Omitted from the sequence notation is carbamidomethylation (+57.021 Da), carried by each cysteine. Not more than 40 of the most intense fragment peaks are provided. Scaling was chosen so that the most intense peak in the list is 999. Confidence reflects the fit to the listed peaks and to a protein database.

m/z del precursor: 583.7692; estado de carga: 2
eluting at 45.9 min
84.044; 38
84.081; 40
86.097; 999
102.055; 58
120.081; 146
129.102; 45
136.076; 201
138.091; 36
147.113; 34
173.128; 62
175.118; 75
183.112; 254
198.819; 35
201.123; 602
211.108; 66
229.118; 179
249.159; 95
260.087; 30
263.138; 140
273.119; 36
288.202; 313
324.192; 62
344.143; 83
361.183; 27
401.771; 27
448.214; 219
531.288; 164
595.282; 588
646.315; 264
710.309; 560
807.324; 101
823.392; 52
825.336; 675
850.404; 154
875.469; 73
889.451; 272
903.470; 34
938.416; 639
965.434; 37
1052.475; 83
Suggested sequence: EVLDDFSARD
ID confidence: confident, 99%
Mods: none; Chemical formula: C49H75N13O20; Monoisotopic mass: 1165.5251 Da; Precursor mass error: -1.1 ppm; Bond coverage: 6 of 9; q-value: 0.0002; From protein: 3'(2'),5'-bisphosphate nucleotidase 1 (G4V7H0); Residues: 316-325
Peak annotations: 361.183 y3+, 448.214 y4+, 595.282 y5+, 710.309 y6+, 825.336 y7+, 938.416 y8+, 229.118 b2+, 273.119 y2-NH3+, 807.324 y7-H2O+, 211.108 b2-H2O+, 324.192 b3-H2O+, 102.055 a1+, 201.123 a2+, 344.143 int. LDD, 84.044 immonium E-H2O, 86.097 immonium L/I, 120.081 immonium F

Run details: Source organism: Schistosoma mansoni. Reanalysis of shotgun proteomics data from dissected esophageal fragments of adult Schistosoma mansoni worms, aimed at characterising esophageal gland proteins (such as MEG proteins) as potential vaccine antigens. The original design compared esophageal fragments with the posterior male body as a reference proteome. Sample details: material: esophageal fragment of adult worm; time: adult, 45 days after mouse infection. The digest was prepared with trypsin. MS/MS acquired on Q Exactive HF.